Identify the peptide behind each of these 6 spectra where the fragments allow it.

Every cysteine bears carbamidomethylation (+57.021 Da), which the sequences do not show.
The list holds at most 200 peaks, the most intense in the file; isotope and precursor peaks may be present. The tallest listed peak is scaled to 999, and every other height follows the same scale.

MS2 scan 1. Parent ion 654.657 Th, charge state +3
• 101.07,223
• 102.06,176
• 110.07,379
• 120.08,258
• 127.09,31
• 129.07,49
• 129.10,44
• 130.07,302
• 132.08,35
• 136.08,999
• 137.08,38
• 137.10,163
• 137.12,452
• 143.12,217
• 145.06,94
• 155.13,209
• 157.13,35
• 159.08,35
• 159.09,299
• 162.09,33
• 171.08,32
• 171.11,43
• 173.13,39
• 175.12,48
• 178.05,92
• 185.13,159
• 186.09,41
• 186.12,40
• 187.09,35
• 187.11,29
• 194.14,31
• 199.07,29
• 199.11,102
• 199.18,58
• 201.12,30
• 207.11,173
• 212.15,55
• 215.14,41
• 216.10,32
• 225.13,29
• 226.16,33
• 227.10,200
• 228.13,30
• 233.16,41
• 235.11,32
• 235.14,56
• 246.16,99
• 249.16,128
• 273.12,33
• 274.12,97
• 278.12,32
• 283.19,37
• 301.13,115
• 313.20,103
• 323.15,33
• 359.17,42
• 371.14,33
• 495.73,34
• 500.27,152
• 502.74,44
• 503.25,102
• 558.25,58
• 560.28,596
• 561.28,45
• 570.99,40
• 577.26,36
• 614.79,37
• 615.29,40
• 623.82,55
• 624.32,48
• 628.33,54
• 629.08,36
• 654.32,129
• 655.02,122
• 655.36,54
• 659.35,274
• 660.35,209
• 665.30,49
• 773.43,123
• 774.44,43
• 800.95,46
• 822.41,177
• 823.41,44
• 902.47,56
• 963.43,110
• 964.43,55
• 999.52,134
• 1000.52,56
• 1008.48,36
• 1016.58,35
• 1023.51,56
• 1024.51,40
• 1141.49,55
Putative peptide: YLYHGNTNPELAFESAK(+8)
Chance of being right: 65%
Fragment annotation: 102.06 E immonium, 110.07 H immonium, 120.08 F immonium, 136.08 Y immonium, 137.08 Y immonium M+1, 137.12 y1-18, 155.13 y1, 226.16 y2, 249.16 a2, 313.20 y3, 500.27 y9^2+, 773.43 y7, 902.47 y8, 963.43 b8, 964.43 b8 M+1, 999.52 y9, 1000.52 y9 M+1

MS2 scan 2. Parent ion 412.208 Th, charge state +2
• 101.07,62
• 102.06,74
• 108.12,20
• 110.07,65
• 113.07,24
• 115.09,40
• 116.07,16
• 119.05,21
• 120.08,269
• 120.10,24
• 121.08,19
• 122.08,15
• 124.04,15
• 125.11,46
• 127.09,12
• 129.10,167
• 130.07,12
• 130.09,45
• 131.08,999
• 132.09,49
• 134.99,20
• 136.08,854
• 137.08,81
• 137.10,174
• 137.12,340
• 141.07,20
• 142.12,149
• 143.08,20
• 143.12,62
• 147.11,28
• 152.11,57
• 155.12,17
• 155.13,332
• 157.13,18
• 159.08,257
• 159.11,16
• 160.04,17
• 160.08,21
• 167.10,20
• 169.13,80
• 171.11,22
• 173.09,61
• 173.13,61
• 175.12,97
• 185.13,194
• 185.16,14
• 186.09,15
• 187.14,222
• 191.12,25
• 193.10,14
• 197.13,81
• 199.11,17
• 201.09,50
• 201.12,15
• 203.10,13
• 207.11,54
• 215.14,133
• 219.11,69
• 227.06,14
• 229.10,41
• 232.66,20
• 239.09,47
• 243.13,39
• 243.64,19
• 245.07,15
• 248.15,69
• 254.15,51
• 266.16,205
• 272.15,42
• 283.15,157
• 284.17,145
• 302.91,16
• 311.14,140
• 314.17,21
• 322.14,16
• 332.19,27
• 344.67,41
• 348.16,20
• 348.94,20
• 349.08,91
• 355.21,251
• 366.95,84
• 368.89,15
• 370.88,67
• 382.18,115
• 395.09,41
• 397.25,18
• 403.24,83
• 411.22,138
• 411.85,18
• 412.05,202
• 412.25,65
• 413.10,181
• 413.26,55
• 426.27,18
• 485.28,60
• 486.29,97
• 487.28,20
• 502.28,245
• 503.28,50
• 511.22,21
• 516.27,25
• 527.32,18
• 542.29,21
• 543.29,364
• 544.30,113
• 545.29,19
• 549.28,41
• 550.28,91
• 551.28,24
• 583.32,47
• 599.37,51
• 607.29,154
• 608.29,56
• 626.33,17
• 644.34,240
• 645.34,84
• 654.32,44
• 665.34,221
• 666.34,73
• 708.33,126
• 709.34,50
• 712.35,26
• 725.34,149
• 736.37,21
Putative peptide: SAYFAEK(+8)
Chance of being right: 99%
Monoisotopic mass: 822.4003 Da
Bonds covered: 6 of 6
Fragment annotation: 102.06 E immonium, 120.08 F immonium, 121.08 F immonium M+1, 131.08 a2, 132.09 a2 M+1, 136.08 Y immonium, 137.08 Y immonium M+1, 137.12 y1-18, 141.07 b2-18, 155.13 y1, 159.08 b2, 160.08 b2 M+1, 173.09 AE-28 internal, 191.12 FA-28 internal, 201.09 AE internal, 219.11 FA internal, 266.16 y2-18, 283.15 YF-28 internal, 284.17 y2, 311.14 YF internal, 322.14 b3, 348.16 FAE internal, 355.21 y3, 382.18 AYF internal, 502.28 y4, 503.28 y4 M+1, 511.22 YFAE internal, 665.34 y5, 666.34 y5 M+1, 736.37 y6

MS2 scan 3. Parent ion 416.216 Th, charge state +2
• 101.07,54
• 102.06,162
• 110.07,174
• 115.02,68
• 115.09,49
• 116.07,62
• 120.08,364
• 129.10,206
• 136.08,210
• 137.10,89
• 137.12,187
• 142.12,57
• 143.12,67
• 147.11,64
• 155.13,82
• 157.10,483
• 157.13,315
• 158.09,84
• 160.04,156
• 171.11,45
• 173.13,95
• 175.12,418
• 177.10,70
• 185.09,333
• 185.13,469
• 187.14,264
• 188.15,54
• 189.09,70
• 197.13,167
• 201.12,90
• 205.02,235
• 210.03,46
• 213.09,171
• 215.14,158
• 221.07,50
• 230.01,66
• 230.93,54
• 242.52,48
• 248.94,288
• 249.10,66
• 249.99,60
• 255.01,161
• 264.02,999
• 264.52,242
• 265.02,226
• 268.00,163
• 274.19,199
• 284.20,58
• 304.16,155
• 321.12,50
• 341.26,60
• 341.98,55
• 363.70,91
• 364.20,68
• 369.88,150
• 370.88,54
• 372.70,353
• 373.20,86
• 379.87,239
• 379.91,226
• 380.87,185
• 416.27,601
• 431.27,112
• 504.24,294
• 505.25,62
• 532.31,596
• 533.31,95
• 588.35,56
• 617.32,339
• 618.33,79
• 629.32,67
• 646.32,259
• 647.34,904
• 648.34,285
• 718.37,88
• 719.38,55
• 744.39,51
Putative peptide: SPDTFVR(+10)
Chance of being right: 99%
Monoisotopic mass: 830.4162 Da
Bonds covered: 6 of 6
Fragment annotation: 120.08 F immonium, 157.10 a2, 185.09 b2, 185.13 y1, 284.20 y2, 363.70 y6-18^2+, 364.20 y6-18^2+ M+1, 372.70 y6^2+, 373.20 y6^2+ M+1, 431.27 y3, 532.31 y4, 533.31 y4 M+1, 629.32 y5-18, 647.34 y5, 648.34 y5 M+1, 744.39 y6

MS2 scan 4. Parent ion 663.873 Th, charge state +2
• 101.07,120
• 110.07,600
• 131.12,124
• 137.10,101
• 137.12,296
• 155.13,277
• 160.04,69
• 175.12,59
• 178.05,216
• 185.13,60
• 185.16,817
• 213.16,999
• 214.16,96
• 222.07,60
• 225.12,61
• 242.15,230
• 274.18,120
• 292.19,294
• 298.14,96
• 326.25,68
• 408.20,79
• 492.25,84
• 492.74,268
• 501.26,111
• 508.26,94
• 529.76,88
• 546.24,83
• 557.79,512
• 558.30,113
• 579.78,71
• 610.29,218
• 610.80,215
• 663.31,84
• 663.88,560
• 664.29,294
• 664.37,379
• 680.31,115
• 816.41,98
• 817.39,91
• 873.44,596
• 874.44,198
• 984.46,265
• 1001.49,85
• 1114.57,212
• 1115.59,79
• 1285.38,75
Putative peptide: VLLQGK(+8)GDSEHK(+8)
Chance of being right: 99%
Monoisotopic mass: 1325.7274 Da
Bonds covered: 8 of 11
Fragment annotation: 101.07 Q immonium, 110.07 H immonium, 137.12 y1-18, 155.13 y1, 185.16 a2, 213.16 b2, 214.16 b2 M+1, 242.15 LQ internal, 274.18 y2-18, 292.19 y2, 326.25 b3, 492.25 y9-18^2+, 492.74 y9-17^2+, 501.26 y9^2+, 508.26 y4, 557.79 y10^2+, 558.30 y10^2+ M+1, 680.31 y6, 816.41 y7, 873.44 y8, 874.44 y8 M+1, 984.46 y9-17, 1001.49 y9, 1114.57 y10

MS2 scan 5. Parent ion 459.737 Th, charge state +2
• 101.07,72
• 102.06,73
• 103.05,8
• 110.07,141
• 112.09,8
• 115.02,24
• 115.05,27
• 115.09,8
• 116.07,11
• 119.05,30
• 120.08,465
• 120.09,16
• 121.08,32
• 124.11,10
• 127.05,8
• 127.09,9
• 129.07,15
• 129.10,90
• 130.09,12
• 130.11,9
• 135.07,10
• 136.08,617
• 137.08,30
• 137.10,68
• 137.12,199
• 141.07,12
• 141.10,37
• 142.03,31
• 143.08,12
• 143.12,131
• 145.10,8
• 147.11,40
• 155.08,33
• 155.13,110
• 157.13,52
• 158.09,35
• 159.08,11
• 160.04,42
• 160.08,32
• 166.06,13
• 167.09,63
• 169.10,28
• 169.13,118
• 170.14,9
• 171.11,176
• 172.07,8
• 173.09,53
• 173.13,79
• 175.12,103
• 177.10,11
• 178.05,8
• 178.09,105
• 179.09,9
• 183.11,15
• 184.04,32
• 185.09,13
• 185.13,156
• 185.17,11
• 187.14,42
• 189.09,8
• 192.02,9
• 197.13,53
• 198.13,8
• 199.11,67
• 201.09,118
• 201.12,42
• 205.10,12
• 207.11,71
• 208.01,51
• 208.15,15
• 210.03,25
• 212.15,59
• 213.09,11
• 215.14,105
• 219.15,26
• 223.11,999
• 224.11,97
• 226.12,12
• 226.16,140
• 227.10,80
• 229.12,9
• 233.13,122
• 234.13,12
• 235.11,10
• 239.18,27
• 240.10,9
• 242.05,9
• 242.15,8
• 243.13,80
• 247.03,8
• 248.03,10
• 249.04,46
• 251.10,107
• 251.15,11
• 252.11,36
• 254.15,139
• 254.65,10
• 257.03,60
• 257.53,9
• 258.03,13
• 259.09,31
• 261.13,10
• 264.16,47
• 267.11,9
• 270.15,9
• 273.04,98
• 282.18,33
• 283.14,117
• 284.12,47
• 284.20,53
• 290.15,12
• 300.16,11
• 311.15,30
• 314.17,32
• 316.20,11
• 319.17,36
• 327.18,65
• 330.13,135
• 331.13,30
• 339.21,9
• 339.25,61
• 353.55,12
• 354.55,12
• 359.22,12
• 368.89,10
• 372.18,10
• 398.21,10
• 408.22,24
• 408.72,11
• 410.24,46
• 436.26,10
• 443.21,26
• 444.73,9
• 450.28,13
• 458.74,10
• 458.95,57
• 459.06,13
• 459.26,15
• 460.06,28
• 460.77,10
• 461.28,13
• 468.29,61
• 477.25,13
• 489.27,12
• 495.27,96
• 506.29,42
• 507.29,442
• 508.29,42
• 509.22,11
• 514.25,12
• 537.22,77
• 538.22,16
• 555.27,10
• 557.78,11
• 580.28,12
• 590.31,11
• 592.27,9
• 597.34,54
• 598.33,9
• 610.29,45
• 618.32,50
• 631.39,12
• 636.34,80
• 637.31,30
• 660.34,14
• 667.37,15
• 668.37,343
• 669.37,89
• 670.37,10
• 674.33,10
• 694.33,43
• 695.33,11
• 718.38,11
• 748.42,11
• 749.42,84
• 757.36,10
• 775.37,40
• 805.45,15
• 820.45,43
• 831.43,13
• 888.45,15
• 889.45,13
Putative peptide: SYAEELAK(+8)
Chance of being right: 98%
Monoisotopic mass: 917.4586 Da
Bonds covered: 7 of 7
Fragment annotation: 102.06 E immonium, 136.08 Y immonium, 137.08 Y immonium M+1, 137.12 y1-18, 155.13 y1, 208.15 y2-18, 223.11 a2, 224.11 a2 M+1, 226.16 y2, 251.10 b2, 252.11 b2 M+1, 314.17 ELA internal, 330.13 AEE internal, 331.13 AEE internal M+1, 339.25 y3, 443.21 AEEL internal, 450.28 y4-18, 468.29 y4, 597.34 y5, 668.37 y6, 669.37 y6 M+1, 831.43 y7

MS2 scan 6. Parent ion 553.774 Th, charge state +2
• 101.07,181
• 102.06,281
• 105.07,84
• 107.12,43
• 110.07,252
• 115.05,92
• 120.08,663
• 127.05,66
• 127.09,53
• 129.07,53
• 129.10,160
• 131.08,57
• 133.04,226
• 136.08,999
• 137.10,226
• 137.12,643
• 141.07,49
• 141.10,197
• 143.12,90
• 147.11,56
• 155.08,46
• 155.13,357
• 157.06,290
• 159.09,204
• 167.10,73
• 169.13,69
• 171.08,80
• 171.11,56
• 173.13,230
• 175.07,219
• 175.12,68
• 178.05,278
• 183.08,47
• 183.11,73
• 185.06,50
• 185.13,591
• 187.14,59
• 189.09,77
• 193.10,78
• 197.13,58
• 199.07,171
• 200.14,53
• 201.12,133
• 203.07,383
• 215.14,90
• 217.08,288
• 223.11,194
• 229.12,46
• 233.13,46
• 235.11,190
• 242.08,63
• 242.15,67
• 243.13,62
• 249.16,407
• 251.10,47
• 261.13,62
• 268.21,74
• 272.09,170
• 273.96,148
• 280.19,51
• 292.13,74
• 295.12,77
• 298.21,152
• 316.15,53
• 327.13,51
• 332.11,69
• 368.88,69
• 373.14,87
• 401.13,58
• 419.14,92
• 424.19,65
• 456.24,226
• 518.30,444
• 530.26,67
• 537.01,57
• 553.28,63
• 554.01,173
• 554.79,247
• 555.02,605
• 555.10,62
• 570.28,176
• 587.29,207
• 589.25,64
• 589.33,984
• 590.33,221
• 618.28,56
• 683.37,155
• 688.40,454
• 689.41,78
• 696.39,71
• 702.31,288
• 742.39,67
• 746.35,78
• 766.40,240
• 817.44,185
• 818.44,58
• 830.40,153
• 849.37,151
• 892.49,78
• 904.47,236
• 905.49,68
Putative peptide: SDSEVAGYIR(+10)
Chance of being right: 99%
Monoisotopic mass: 1105.5279 Da
Bonds covered: 7 of 9
Fragment annotation: 102.06 E immonium, 136.08 Y immonium, 175.07 a2, 185.06 b2-18, 185.13 y1, 203.07 b2, 272.09 b3-18, 292.13 AGY internal, 298.21 y2, 316.15 SEV internal, 332.11 DSE internal, 401.13 b4-18, 419.14 b4, 518.30 y4, 589.25 b6, 589.33 y5, 590.33 y5 M+1, 688.40 y6, 689.41 y6 M+1, 817.44 y7, 818.44 y7 M+1, 904.47 y8

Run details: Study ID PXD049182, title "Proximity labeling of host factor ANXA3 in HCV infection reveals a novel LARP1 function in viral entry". The study looks for host proteins near annexin A3 (ANXA3) in hepatitis C virus-infected hepatoma cells, using BioID2 proximity labeling with SILAC quantification. ANXA3-BioID2 or BioID2-only cells, HCV-infected or uninfected, were biotin-labeled. SILAC-labeled Huh7.5 cells, biotin labeling, streptavidin pull-down of mixed light/heavy lysates, SDS-PAGE and in-gel trypsin digestion; nanoAcquity C18 60 min gradient, Q Exactive DDA top15 HCD. Sample details: organism: Homo sapiens; hepatitis C virus; strain: Huh7.5; material: cell lysate streptavidin pull-down; extract: biotinylated proteins, streptavidin enrichment, in-gel trypsin digest. Enzyme used for proteolysis: trypsin. Measured on Q Exactive (HCD).